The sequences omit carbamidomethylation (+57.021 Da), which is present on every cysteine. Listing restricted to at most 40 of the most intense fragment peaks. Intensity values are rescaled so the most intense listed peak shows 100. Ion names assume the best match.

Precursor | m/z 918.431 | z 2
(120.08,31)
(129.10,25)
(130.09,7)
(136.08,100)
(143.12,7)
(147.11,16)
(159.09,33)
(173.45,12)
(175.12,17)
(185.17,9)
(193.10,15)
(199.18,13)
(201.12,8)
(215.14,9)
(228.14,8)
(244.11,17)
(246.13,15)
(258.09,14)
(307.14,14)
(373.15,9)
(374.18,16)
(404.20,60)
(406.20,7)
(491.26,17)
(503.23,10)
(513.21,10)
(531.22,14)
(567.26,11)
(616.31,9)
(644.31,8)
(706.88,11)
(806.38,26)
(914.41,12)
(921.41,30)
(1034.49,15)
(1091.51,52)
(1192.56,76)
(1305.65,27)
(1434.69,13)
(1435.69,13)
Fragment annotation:
159.09 → W immonium
175.12 → y1
215.14 → int. IT
244.11 → int. GW
373.15 → int. GWE
491.26 → y5
503.23 → a5
513.21 → b5-18
531.22 → b5
616.31 → a6
644.31 → b6
806.38 → y7
921.41 → y8
1034.49 → y9
1091.51 → y10
1192.56 → y11
1305.65 → y12
1434.69 → y13
1435.69 → y13 isotope
Sequence: GTGWEITGLDWESGATR (almost certain, 99%)
Modified residues: none
Elemental formula: C80H118N22O28
Calculated mass: 1834.8486 Da
Share of listed intensity explained: 49%
Backbone bonds with an ion: 9 of 16
Measured neutral mass: 1834.847 Da
Stretches of unproven order: G1-W4, W11-E12, S13-T16

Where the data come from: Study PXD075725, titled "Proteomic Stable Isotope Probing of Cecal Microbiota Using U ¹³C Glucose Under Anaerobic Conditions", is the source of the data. Sample conditions: organism: mouse cecal microbiota; treatment: 100% U-13C glucose labelling; medium: deoxygenated M9 medium with 0.3 g/L sodium thioglycolate; setting: anaerobic incubation. The digesting enzyme was trypsin. The measurements used Orbitrap Fusion Lumos as the mass spectrometer and HCD for fragmentation.